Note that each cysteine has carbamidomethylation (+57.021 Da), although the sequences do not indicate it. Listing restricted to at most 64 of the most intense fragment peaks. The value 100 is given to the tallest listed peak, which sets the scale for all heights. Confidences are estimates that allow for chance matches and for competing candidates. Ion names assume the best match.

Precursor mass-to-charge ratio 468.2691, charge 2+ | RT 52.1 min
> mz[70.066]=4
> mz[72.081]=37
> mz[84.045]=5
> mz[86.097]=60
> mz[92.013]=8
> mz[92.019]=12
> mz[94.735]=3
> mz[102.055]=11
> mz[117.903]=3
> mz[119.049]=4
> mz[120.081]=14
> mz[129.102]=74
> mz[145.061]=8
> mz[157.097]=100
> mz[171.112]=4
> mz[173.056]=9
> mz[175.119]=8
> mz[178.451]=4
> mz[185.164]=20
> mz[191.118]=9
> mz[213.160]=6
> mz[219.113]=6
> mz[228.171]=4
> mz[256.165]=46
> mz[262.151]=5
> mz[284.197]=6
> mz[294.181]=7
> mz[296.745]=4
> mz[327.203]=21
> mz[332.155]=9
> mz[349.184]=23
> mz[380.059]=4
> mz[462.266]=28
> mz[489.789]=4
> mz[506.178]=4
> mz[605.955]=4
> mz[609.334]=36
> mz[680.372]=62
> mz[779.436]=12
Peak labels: Imm-V 72.081; Imm-L/I 86.097; Imm-F 120.081; a1 129.102; b1 157.097; VA internal 171.112; y1 175.119; AF-CO internal 191.118; AF internal 219.113; a2 228.171; b2 256.165; y2 262.151; b3 327.203; y3-NH3 332.155; y3 349.184; y4 462.266; y5 609.334; y6 680.372; y7 779.436
Match: (carb)-LVAFLSSR
How sure: probable, 90%
PTMs: carbamylation on the N-terminus; Calculated mass: 934.5236 Da; Precursor mass error: +0.0 ppm; Bond coverage: 7 of 7; Precursor neutral mass: 934.524 Da; Residues whose order the peaks leave open: none

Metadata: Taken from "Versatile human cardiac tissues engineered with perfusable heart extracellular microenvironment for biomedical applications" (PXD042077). Origin (species): Sus scrofa domesticus. Experimental condition: material: decellularized heart extracellular matrix hydrogel. Protease for the digest: trypsin. Setup: Q Exactive HF, HCD.